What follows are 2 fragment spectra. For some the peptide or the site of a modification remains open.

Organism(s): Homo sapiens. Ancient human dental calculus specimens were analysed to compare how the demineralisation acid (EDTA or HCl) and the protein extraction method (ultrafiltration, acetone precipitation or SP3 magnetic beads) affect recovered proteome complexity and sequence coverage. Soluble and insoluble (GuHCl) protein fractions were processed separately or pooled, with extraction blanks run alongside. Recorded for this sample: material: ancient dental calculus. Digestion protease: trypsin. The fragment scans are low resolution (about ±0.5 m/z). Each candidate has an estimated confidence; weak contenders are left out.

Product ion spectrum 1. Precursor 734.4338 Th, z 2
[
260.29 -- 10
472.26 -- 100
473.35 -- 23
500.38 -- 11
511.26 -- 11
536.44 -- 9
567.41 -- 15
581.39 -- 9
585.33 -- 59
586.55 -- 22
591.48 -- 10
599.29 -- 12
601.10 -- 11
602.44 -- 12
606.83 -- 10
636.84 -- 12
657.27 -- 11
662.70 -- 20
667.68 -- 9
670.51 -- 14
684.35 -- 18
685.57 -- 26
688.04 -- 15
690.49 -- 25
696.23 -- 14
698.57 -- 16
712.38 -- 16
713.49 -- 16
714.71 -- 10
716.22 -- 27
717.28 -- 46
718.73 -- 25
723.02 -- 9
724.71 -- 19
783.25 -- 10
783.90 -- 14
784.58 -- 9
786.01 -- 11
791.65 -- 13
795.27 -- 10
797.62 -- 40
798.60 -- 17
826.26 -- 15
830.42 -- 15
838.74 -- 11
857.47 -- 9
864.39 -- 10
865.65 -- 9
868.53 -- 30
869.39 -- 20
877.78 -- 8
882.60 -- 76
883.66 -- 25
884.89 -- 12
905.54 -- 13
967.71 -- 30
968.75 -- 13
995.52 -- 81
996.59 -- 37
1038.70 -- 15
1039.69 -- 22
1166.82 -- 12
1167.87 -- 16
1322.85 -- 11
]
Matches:
1) EVLEQLVGPNKLK as its M+1 isotope (very weak)
Assignments:
260.29  y2
996.59  y9
712.38  b6
581.39  y5-18 or b5-18
599.29  b5 or y5
868.53  y8 or b8

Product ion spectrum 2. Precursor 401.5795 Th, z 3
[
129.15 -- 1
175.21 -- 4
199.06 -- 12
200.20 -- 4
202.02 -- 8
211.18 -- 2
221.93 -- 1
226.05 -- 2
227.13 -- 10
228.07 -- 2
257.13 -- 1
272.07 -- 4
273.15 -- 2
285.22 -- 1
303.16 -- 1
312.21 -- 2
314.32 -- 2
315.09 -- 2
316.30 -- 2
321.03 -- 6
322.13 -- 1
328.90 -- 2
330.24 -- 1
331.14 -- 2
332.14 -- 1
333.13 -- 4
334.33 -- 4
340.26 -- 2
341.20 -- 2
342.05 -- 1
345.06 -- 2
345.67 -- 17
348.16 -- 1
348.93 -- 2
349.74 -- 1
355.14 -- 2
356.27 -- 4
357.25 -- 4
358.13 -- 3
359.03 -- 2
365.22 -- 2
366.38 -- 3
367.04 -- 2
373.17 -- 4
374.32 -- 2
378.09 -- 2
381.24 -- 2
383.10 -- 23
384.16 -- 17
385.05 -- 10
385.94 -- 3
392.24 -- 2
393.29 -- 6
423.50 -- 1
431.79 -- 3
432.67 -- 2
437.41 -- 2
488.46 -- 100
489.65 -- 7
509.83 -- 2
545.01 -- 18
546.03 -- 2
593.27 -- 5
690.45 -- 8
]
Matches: no confident match